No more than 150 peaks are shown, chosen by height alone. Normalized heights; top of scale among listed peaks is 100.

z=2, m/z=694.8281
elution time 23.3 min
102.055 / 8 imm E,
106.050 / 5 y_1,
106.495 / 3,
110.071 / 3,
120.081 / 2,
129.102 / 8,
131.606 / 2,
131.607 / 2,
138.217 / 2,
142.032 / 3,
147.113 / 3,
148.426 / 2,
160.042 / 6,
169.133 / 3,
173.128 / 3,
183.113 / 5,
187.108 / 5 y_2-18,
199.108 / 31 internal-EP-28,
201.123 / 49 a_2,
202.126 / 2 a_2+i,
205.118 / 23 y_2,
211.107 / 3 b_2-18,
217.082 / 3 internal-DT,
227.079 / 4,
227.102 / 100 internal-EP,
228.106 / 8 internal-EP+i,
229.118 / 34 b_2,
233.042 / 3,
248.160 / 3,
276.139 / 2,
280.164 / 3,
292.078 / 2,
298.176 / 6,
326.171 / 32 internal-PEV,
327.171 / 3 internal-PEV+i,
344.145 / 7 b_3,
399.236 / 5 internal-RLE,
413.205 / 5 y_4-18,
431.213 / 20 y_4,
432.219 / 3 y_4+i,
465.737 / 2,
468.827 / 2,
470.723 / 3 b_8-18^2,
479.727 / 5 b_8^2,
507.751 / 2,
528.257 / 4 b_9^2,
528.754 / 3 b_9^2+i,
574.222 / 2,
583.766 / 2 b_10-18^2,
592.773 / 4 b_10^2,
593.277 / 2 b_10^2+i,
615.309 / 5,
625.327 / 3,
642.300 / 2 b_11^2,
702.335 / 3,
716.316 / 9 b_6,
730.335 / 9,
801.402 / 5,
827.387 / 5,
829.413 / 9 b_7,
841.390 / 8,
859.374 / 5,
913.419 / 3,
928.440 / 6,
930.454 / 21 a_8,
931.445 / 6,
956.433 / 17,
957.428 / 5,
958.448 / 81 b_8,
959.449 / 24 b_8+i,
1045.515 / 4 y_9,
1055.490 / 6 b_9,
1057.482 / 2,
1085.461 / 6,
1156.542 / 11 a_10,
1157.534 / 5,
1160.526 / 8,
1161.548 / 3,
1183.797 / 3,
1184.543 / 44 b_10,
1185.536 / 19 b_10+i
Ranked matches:
* VEDTDRLEPEVS (confidence 0.99)
PTMs: none
Elemental formula: C57H93N15O25
Error: -3.6 ppm
Bond coverage: 8 of 11
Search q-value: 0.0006
Measured neutral mass: 1387.642 Da

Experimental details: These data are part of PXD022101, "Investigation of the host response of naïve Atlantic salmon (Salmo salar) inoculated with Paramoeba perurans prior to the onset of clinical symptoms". The sample was taken from Salmo salar. The sample: material: blood serum. The peptides result from digestion with trypsin. The fragmentation method was HCD, and the measurements were made on Q Exactive.